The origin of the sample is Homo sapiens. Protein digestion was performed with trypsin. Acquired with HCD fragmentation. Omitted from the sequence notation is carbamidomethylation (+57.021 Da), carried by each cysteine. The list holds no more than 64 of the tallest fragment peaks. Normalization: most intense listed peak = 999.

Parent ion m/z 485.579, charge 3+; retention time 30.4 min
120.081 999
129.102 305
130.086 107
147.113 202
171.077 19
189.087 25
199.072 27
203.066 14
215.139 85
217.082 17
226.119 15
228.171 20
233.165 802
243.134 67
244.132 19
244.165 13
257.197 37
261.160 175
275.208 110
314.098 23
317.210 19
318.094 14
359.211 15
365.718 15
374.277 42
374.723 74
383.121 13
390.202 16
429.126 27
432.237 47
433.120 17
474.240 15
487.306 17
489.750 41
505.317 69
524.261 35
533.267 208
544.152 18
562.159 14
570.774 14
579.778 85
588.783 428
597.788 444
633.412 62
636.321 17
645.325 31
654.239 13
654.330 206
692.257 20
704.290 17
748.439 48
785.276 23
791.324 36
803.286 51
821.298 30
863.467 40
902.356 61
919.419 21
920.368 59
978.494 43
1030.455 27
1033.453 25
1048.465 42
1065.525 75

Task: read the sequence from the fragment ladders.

For the precursor at m/z 485.579 in charge state 3+, the neutral mass is 1453.715 Da.

y ladder, starting at 19.018 for water plus a proton, read from the C-terminus:
y1 147.113: +128.095 = K
y2 275.208: +128.095 = K
y3 374.277: +99.069 = V
y4 505.317: +131.040 = M
y5 633.412: +128.095 = K
y6 748.439: +115.027 = D
y7 863.467: +115.028 = D
y8 978.494: +115.027 = D
y9 1065.525: +87.031 = S
Going from the last y ion to the whole peptide (MH+): 389.20 = an open gap

b series, reading in from the N-terminus, initial value a proton (1.007):
b2 261.160: +260.153 = a gap that may be F + L/I (this step gives no order)
b3 390.202: +129.042 = E

Putting the steps together: {260.153}ESDDDKMVKK. This is not a full sequence.

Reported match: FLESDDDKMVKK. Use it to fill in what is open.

260.153 = FL (calculated 260.152)
Whole peptide: calculated 1453.712 Da, measured 1453.715.

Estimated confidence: 0.99
Labelled peaks: imm F = 120.081; a2 = 233.165; y10^2+ = 597.788; y10-H2O^2+ = 588.783; y1-H2O = 129.102; y9^2+ = 533.267; y11^2+ = 654.330; y1 = 147.113; b2 = 261.160; y2 = 275.208; y1-NH3 = 130.086; internal LE-CO = 215.139; y9 = 1065.525; y6^2+ = 374.723; y4 = 505.317; internal LE = 243.134; y5 = 633.412; y6 = 748.439; y7^2+ = 432.237; y8 = 978.494; y3 = 374.277; y8^2+ = 489.750; y7 = 863.467; y2-H2O = 257.197; y9-H2O^2+ = 524.261; y11-H2O^2+ = 645.325; internal ES-H2O = 199.072; internal ES-CO = 189.087; internal VK = 228.171; y5^2+ = 317.210; internal SDDD = 433.120; internal ES = 217.082; y4-H2O = 487.306; b3 = 390.202; internal DKMV = 474.240; internal KMV = 359.211; y6-H2O^2+ = 365.718; internal SDD = 318.094; internal SD = 203.066